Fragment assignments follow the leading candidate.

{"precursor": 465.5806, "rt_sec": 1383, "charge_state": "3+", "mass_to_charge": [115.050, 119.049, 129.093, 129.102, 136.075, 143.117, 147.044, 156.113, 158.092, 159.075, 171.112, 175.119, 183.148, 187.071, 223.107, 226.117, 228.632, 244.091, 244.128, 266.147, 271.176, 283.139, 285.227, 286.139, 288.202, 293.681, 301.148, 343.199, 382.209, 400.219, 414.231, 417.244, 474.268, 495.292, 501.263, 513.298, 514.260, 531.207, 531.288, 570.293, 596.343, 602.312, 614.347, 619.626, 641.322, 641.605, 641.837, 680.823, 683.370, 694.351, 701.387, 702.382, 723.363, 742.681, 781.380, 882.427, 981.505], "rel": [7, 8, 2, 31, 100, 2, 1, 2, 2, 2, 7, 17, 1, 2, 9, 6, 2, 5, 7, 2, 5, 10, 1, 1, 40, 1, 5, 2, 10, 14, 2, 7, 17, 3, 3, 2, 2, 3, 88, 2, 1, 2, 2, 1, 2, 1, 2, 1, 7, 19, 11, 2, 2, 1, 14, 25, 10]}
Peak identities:
int. GG: 115.050
Y immonium: 136.075
a2: 143.117
y1-NH3: 158.092
int. GE-CO: 159.075
b2: 171.112
y1: 175.119
int. GE: 187.071
y4-H2O^2: 228.632
int. GGE: 244.091
int. DK: 244.128
y5^2: 266.147
y2-NH3: 271.176
b3: 286.139
y2: 288.202
int. GDK: 301.148
int. DKV: 343.199
y3-NH3: 400.219
b4: 414.231
y3: 417.244
y4: 474.268
b5-H2O: 495.292
b5: 513.298
y5-NH3: 514.260
y5: 531.288
b6-H2O: 596.343
b6: 614.347
y12^2: 641.322
b7-H2O: 683.370
y6: 694.351
b7: 701.387
y7: 781.380
y8: 882.427
y9: 981.505
ID: LGDKVTSYGGELR, 0.99
Mods: none | Elemental formula: C60H99N17O21 | Theoretical neutral mass: 1393.7201 Da | Error: -0.1 ppm | Cleavages seen: 12 of 12 | Source protein: Basement membrane-specific heparan sulfate proteoglycan core protein (HSPG2, P98160) | Residues: 998-1010 | Residues whose order the peaks leave open: none

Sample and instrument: Organism(s): Homo sapiens. The sample: material: urine; clinical group: healthy; extract: protein fraction (ultrafiltration retentate, digested); fraction: fraction 6; method: LC-MS/MS, Q Exactive. Fragmentation = HCD.